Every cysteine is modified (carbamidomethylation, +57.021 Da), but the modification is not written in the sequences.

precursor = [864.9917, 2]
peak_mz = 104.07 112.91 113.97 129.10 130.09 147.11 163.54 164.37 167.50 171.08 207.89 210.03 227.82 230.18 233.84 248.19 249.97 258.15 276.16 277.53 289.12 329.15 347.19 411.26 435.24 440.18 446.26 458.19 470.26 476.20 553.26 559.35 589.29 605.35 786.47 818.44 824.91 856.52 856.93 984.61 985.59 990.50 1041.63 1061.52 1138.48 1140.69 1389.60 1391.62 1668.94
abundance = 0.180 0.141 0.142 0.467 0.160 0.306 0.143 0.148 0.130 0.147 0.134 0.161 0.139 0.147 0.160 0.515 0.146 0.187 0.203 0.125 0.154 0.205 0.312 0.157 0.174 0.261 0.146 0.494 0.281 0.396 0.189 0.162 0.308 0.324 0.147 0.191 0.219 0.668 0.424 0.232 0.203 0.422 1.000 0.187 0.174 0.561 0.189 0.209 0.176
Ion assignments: 147.11 = y1 +K, 276.16 = y2 +E, 347.19 = y3 +A, 446.26 = y4 +V, 559.35 = y5 +L, 856.52 = y8 +PTV, 984.61 = y9 +K, 1041.63 = y10 +G, 1140.69 = y11 +V, 476.20 = b5, 589.29 = b6 +I, 129.10 = y1-H2O, 130.09 = y1-NH3, 258.15 = y2-H2O, 329.15 = b4-H2O, 458.19 = b5-H2O
What it could be:
#1 SASTEIVGKPTVLVAEK (prob. 0.99)
Chemical formula: C76H133N19O26 | Calculated mass: 1727.9669 Da | Mass error: +1.1 ppm | Intensity explained: 47% | Cleavages seen: 10 of 16 | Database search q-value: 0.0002 | Source protein: D-3-phosphoglycerate dehydrogenase (AXG93_1333s1150, A0A176WQX5) | Location: 81-97 | Stretches of unproven order: S1-E5, P10-V12

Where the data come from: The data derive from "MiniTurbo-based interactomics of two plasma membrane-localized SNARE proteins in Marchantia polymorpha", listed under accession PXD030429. Taxon: Marchantia polymorpha. Protein digestion was performed with trypsin. Fragmentation by HCD; spectra measured on Q Exactive.